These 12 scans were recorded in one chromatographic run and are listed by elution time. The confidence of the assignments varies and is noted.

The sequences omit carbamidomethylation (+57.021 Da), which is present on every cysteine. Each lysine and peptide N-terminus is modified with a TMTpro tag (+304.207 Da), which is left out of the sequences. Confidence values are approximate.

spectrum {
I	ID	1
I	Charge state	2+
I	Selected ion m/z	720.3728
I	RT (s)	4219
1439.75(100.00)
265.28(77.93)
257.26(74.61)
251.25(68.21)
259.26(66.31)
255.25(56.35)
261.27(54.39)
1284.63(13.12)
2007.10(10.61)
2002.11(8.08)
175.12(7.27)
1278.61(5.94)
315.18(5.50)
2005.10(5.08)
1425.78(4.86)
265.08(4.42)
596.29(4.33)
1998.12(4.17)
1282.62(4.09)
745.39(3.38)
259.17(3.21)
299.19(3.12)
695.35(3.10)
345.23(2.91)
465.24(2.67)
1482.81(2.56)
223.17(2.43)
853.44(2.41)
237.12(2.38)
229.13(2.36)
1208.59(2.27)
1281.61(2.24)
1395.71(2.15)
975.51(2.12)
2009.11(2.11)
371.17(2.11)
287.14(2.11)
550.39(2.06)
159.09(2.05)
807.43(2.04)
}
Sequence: CMVTGGANLGR - likely, 75%
Neutral mass: 1438.731 Da
Annotated peaks: 175.12 [y1 +R], 345.23 [y3 +LG], 745.39 [y8], 975.51 [y10 +MV], 465.24 [b1 +C], 596.29 [b2 +M], 695.35 [b3 +V], 1208.59 [b9], 1439.75 [prec]

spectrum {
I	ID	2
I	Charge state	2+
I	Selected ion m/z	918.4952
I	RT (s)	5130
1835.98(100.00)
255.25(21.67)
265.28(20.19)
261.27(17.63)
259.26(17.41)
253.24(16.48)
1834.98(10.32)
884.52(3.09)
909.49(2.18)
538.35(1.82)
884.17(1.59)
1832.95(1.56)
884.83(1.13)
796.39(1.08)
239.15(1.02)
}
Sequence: TCTEQNFISK - toss-up, 60%
Neutral mass: 1834.976 Da
Annotated peaks: 538.35 [y2 +SK], 796.39 [b4], 909.49 [prec-H2O²⁺], 1835.98 [prec]

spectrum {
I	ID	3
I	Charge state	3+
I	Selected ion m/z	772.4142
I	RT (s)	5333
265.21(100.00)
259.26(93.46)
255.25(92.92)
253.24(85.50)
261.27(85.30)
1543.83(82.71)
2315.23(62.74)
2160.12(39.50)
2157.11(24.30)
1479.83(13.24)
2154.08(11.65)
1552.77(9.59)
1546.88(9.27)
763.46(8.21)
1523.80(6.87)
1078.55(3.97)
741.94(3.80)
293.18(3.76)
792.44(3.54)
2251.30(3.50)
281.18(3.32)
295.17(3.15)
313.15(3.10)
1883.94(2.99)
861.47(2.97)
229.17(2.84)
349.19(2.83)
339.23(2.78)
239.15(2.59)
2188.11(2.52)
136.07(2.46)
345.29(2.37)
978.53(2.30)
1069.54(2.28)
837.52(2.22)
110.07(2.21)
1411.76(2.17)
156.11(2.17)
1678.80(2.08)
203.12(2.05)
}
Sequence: GTLTDCVVMRDPNTK - long shot, 35%
Neutral mass: 2314.221 Da
Annotated peaks: 763.46 [y4], 1523.80 [y10], 792.44 [b5], 1552.77 [b11], 861.47 [y5-NH3], 2315.23 [prec]

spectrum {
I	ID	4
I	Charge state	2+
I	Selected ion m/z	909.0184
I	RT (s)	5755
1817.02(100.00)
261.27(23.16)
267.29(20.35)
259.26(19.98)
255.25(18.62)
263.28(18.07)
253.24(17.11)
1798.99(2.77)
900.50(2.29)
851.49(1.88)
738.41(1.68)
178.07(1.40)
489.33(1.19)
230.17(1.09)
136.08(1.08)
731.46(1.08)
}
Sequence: AILENYQTEK - toss-up, 60%
Neutral mass: 1816.022 Da
Annotated peaks: 489.33 [b2 +AI], 731.46 [b4 +LE], 900.50 [prec-NH3²⁺], 1817.02 [prec], 136.08 [immonium Y]

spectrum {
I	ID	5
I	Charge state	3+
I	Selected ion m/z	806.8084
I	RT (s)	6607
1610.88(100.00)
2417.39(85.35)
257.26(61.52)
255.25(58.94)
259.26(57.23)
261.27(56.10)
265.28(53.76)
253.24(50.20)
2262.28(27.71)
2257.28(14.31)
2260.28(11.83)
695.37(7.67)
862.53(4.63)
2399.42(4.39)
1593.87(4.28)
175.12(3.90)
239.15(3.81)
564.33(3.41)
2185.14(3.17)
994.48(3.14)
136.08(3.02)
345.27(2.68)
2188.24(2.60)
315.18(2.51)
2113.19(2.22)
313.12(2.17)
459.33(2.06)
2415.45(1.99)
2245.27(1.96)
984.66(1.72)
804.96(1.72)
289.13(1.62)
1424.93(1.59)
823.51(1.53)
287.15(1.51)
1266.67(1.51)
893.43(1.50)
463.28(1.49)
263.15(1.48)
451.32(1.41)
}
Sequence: SATMPSDVLEVTKK - very likely, 85%
Modifications: only the fixed ones | Elemental formula: C88[13C]21H187N19[15N]6O32S | Calculated monoisotopic mass: 2417.4021 Da | Cleavages seen: 6 of 13 | Neutral mass: 2417.403 Da | Order taken from the database: S1-A2, P5-D7, V8-V11, T12-K13
Annotated peaks: 451.32 [y1 +K], 984.66 [y3 +TK], 1424.93 [y7], 862.53 [y10²⁺ +PSD], 463.28 [b2 +SA], 564.33 [b3 +T], 695.37 [b4 +M], 994.48 [b7 +PSD]

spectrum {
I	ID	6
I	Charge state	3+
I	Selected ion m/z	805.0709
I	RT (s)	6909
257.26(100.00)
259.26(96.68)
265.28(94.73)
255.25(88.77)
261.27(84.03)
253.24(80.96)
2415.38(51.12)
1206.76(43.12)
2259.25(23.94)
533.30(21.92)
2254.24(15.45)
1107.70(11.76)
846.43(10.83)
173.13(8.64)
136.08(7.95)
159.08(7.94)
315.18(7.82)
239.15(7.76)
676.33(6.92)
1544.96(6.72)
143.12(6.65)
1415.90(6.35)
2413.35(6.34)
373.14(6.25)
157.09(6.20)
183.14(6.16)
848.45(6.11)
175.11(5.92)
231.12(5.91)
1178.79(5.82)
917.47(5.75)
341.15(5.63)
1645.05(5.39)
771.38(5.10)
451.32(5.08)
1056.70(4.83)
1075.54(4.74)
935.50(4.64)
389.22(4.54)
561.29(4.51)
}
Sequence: GGNPFASLVSSTSSGEGSQPSR - toss-up, 55%
Neutral mass: 2412.191 Da
Annotated peaks: 533.30 [b3 +GGN], 848.45 [b6 +PFA], 935.50 [b7 +S], 917.47 [b7-H2O]

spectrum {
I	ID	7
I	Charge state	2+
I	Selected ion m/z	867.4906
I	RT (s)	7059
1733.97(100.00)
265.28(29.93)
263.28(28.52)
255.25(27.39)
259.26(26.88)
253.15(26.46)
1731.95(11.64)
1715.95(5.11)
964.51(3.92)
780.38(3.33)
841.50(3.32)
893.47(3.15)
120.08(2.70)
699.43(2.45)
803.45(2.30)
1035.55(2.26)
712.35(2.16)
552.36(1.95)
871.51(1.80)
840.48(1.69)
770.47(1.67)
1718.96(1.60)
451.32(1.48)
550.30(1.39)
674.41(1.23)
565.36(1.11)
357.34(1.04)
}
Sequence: MNTELAAFTK - very likely, 90%
Modifications: only the fixed ones | Elemental formula: C65[13C]14H130N14[15N]4O22S | Calculated monoisotopic mass: 1732.9679 Da | Cleavages seen: 7 of 9 | Neutral mass: 1732.967 Da | Order taken from the database: M1-N2, T3-E4
Annotated peaks: 451.32 [y1 +K], 552.36 [y2 +T], 699.43 [y3 +F], 770.47 [y4 +A], 841.50 [y5 +A], 550.30 [b2 +MN], 780.38 [b4 +TE], 893.47 [b5 +L], 964.51 [b6 +A], 1035.55 [b7 +A], 1733.97 [prec], 120.08 [immonium F]

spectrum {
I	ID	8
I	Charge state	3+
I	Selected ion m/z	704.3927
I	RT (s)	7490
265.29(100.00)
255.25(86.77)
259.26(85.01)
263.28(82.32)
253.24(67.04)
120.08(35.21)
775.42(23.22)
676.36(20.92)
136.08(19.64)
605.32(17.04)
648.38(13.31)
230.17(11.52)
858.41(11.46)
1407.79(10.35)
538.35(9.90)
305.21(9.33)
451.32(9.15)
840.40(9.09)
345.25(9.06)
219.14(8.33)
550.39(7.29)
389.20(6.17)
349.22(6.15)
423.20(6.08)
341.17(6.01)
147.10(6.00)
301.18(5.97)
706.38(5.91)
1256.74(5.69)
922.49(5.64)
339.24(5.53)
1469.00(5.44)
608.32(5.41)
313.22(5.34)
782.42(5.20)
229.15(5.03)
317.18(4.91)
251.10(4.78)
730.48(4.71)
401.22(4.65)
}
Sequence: EGNAVFTFPNT[-18.0106]PVK - toss-up, 60%; else EGNAVFT[-18.0106]FPNTPVK - long shot, 10%
Neutral mass: 2110.156 Da
Annotated peaks under the best match: 451.32 [y1 +K], 730.48 [y4 +T[-18.0106]PV], 605.32 [b3 +EGN], 676.36 [b4 +A], 775.42 [b5 +V], 922.49 [b6 +F], 120.08 [immonium F]

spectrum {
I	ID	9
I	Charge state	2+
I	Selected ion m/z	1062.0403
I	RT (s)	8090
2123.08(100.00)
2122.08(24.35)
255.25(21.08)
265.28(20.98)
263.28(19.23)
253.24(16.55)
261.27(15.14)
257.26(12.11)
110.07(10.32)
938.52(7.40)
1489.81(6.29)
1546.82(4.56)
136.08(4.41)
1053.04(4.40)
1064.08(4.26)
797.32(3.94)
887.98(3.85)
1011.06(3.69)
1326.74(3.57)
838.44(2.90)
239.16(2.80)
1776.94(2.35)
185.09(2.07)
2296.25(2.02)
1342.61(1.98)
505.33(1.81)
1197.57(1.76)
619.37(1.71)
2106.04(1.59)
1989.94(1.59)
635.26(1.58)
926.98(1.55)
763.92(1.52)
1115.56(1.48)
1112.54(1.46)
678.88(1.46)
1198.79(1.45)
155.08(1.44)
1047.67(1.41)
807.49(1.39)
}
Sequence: SINPLGGFVHYGEVTND - very likely, 85%
Modifications: only the fixed ones | Elemental formula: C89[13C]7H144N22[15N]2O30 | Calculated monoisotopic mass: 2122.0656 Da | Cleavages seen: 7 of 16 | Neutral mass: 2122.066 Da | Order taken from the database: S1-I2, P4-H10, T15-D17
Annotated peaks: 797.32 [y7], 505.33 [b2 +SI], 619.37 [b3 +N], 1326.74 [b10], 1489.81 [b11 +Y], 1546.82 [b12 +G], 838.44 [b13²⁺ +E], 887.98 [b14²⁺ +V], 1053.04 [prec-H2O²⁺], 2123.08 [prec], 110.07 [immonium H], 136.08 [immonium Y]

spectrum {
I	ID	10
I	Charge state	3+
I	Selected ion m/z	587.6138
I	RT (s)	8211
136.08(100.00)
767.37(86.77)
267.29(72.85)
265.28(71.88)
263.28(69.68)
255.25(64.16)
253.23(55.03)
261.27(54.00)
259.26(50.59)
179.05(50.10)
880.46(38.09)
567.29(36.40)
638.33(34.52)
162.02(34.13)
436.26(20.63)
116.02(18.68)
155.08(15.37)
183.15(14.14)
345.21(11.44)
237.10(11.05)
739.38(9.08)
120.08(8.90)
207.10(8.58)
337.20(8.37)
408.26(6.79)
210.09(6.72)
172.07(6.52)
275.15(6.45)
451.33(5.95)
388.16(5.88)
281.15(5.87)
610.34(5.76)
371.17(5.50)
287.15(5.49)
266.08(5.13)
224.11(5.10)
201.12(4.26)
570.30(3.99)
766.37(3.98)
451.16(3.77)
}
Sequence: MMAEIYANGPISC - near certain, 99%
Modifications: only the fixed ones | Elemental formula: C69[13C]7H122N16[15N]2O23S3 | Calculated monoisotopic mass: 1759.8268 Da | Cleavages seen: 7 of 12 | Neutral mass: 1759.820 Da | Order taken from the database: Y6-I11
Annotated peaks: 179.05 [y1 +C], 266.08 [y2 +S], 436.26 [b1 +M], 567.29 [b2 +M], 638.33 [b3 +A], 767.37 [b4 +E], 880.46 [b5 +I], 408.26 [a1], 610.34 [a3], 739.38 [a4], 136.08 [immonium Y]

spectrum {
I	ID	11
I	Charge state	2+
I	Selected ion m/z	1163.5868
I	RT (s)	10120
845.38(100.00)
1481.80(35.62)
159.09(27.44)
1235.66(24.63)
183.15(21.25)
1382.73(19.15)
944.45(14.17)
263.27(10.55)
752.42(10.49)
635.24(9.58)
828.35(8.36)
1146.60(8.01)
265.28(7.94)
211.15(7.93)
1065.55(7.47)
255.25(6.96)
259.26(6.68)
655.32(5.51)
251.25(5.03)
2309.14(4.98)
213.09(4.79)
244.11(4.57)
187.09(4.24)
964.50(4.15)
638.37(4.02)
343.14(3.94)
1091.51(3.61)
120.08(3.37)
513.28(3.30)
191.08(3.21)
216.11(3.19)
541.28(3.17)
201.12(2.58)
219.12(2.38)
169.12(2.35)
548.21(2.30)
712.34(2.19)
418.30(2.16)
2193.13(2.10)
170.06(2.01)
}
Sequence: IGYNPDTVAFVPISGWNGD - near certain, 99%
Modifications: only the fixed ones | Elemental formula: C101[13C]7H157N23[15N]2O32 | Calculated monoisotopic mass: 2325.1602 Da | Cleavages seen: 10 of 18 | Neutral mass: 2325.159 Da | Order taken from the database: G2-N4, P5-D6, V8-A9, P12-I13, G15-G18
Annotated peaks: 548.21 [y5], 635.24 [y6 +S], 845.38 [y8 +PI], 944.45 [y9 +V], 1091.51 [y10 +F], 418.30 [b1 +I], 752.42 [b4 +GYN], 964.50 [b6 +PD], 1065.55 [b7 +T], 1235.66 [b9 +VA], 1382.73 [b10 +F], 1481.80 [b11 +V], 2193.13 [b18], 828.35 [y8-NH3], 1146.60 [b8-H2O], 183.15 [internal-PI-CO], 201.12 [internal-TV], 211.15 [internal-PI], 541.28 [internal-PISGW], 655.32 [internal-PISGWN], 120.08 [immonium F], 159.09 [immonium W]

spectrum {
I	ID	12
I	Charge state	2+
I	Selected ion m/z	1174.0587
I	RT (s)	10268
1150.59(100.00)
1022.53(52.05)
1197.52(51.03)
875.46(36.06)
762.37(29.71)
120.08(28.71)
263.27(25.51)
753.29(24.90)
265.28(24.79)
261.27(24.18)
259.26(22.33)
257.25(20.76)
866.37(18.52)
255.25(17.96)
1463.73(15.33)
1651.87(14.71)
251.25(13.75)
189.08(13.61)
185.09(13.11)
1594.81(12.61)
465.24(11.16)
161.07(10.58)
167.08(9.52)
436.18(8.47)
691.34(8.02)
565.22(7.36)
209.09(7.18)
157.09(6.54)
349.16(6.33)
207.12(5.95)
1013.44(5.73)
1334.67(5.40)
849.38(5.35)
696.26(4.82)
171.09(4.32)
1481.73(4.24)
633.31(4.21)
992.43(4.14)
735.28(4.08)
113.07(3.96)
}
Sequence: CPEALFQPSFLGMESCGI - near certain, 99%
Modifications: only the fixed ones | Elemental formula: C97[13C]7H160N22[15N]2O31S3 | Calculated monoisotopic mass: 2346.1019 Da | Cleavages seen: 13 of 17 | Neutral mass: 2346.103 Da | Order taken from the database: P2-E3, P8-S9, C16-I18
Annotated peaks: 349.16 [y3 +CGI], 436.18 [y4 +S], 565.22 [y5 +E], 696.26 [y6 +M], 753.29 [y7 +G], 866.37 [y8 +L], 1013.44 [y9 +F], 1197.52 [y11 +PS], 465.24 [b1 +C], 691.34 [b3 +PE], 762.37 [b4 +A], 875.46 [b5 +L], 1022.53 [b6 +F], 1150.59 [b7 +Q], 1334.67 [b9 +PS], 1481.73 [b10 +F], 1594.81 [b11 +L], 1651.87 [b12 +G], 735.28 [y7-H2O], 1463.73 [b10-H2O], 633.31 [internal-PSFLGM], 120.08 [immonium F]

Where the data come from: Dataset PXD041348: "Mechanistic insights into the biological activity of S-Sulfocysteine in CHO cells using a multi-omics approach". The sample originates from Cricetulus griseus. The sample: run type: fraction series; strain: CHO-K1 GS; material: cells; extract: tryptic peptides, high pH reversed-phase fraction; fraction: fraction 3. Proteolysis: trypsin. The peptides were measured on timsTOF Pro.